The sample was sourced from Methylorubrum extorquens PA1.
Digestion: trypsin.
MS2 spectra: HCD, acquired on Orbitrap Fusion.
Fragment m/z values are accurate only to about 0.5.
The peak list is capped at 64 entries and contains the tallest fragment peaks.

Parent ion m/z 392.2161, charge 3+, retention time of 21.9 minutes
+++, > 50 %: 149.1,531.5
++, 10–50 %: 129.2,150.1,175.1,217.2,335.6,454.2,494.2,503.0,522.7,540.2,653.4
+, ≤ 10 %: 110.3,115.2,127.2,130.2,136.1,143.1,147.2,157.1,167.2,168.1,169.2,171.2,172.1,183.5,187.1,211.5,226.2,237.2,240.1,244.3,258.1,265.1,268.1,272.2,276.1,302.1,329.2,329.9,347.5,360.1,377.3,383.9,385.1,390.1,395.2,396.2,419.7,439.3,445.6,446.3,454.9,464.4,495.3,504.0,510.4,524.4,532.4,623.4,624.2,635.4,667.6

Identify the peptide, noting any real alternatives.
LGPQRVEGYR (very high, 99%)

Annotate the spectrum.
531.5,y9++
503.0,y8++
454.2,y7++
175.1,y1
395.2,y3
445.6,y7-H2O++
623.4,y5
136.1,Y immonium
171.2,b2
624.2,y5 M+1